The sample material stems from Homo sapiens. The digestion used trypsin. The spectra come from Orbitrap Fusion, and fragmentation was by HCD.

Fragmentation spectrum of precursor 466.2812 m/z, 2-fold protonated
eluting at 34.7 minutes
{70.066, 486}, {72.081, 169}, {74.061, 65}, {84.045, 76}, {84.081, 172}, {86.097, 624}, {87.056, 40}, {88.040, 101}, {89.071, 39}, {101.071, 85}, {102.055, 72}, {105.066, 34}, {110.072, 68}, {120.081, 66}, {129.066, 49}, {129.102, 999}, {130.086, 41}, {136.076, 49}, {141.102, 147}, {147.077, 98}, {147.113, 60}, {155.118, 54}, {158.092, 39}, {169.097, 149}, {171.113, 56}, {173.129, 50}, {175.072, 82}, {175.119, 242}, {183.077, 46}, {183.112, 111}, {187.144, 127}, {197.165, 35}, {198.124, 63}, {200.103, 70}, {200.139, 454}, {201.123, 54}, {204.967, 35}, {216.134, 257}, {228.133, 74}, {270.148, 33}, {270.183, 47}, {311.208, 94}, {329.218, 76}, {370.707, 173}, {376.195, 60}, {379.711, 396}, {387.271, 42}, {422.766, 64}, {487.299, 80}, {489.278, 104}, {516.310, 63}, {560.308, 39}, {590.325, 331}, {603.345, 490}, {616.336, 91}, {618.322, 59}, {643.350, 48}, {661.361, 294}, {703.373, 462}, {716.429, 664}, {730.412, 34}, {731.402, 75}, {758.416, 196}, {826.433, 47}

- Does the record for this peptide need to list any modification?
  No modification to report.

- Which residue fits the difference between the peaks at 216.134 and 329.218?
  The spacing of 113.084 matches leucine or isoleucine (L/I), whose residue mass is 113.084.

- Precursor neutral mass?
  The calculation (m/z − 1.00728) × 2 returns 930.548 Da.

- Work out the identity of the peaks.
  175.119 -> y1, 387.271 -> y3, 516.310 -> y4, 603.345 -> y5, 716.429 -> y6, 422.766 -> y7(2+), 216.134 -> b2, 329.218 -> b3, 158.092 -> y1-NH3, 198.124 -> b2-H2O, 311.208 -> b3-H2O, 72.081 -> imm. V, 84.045 -> imm. E-H2O, 84.081 -> imm. K-NH3, 86.097 -> imm. L/I, 102.055 -> imm. E

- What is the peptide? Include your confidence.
  SKLSEIVR
Estimated confidence: 0.99

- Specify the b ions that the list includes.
  b2 and b3.